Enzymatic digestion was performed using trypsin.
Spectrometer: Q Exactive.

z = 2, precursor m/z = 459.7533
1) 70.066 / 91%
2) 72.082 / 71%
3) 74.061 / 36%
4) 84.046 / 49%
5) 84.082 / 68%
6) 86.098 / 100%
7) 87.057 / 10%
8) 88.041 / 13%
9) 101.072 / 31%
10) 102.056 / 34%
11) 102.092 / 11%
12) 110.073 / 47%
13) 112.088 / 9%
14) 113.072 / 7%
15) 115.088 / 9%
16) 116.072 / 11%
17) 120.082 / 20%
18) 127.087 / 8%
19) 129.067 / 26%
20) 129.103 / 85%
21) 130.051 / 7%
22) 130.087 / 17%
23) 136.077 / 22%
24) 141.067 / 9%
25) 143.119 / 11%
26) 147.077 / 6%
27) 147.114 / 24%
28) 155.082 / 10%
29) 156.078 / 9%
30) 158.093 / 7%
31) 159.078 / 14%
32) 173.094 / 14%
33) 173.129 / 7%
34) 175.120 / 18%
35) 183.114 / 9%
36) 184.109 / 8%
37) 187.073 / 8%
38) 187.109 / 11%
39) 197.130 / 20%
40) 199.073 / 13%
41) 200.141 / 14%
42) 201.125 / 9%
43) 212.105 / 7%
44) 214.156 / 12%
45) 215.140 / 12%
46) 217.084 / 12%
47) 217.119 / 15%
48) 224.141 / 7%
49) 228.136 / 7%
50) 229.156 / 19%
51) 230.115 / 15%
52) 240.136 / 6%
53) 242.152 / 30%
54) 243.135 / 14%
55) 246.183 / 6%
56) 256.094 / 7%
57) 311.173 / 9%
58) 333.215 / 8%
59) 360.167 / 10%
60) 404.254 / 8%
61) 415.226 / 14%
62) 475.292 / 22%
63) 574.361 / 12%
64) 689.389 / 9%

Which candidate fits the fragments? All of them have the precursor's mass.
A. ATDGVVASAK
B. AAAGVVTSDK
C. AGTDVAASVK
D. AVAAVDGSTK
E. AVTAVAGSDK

C; AGTDVAASVK. For the b and y ions, the match counts are 4 for A, 1 for B, 9 for C, 2 for D and 1 for E.

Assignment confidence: secure, 99%
Peak assignments: immonium V = 72.082 | immonium T = 74.061 | immonium K-17 = 84.082 | immonium D = 88.041 | a2 = 101.072 | b2 = 129.067 | y1-18 = 129.103 | y1-17 = 130.087 | y1 = 147.114 | b3-18 = 212.105 | y2-17 = 229.156 | b3 = 230.115 | internal VAA = 242.152 | y2 = 246.183 | y3 = 333.215 | y4 = 404.254 | y9-18(2+) = 415.226 | y5 = 475.292 | y6 = 574.361 | y7 = 689.389